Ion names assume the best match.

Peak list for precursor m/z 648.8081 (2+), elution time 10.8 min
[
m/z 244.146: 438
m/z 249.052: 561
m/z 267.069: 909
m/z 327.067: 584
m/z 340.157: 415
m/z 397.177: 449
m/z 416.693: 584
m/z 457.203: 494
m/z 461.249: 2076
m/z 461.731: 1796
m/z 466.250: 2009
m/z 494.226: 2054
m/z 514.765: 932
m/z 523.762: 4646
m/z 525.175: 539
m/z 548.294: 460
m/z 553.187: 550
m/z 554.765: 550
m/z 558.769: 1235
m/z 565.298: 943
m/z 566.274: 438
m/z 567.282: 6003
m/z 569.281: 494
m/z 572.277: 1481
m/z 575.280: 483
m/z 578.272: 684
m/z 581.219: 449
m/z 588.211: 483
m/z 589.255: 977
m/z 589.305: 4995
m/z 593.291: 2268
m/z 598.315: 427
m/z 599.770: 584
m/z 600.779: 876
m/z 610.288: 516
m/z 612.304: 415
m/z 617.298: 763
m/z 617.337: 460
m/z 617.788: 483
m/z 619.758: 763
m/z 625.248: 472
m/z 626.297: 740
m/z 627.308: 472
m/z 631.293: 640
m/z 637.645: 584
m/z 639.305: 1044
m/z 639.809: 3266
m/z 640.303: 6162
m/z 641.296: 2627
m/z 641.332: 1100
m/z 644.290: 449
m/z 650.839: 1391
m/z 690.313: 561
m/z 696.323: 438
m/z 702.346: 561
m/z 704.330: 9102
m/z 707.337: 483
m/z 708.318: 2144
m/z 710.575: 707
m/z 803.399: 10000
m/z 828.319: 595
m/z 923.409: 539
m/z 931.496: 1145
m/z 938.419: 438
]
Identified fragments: 461.249 (y4) | 589.305 (y5) | 704.330 (y6) | 803.399 (y7) | 931.496 (y8) | 466.250 (y8++) | 523.762 (y9++) | 567.282 (y10++) | 494.226 (b4) | 593.291 (b5) | 708.318 (b6) | 923.409 (b8) | 572.277 (y5-NH3) | 558.769 (y10-NH3++) | 575.280 (b5-H2O) | 690.313 (b6-H2O) | 565.298 (a5) | 639.809 (parent-H2O++) | 640.303 (parent-NH3++)
Peptide call: YSDKVDQSAQR
Posterior probability: 99%
Mods: none | Chemical formula: C53H85N17O21 | Monoisotopic mass: 1295.6106 Da | Precursor mass error: -6.9 ppm | Matched intensity: 66% | Backbone bonds with an ion: 8 of 10

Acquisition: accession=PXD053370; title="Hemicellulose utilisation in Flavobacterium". The analysed material came from Flavobacterium sp. F52. Sample conditions: strain: DSM2064 (UW101); material: whole cells; medium: minimal A medium with glucose. Peptides were generated by digestion with trypsin. For these measurements the instrument was Orbitrap Fusion.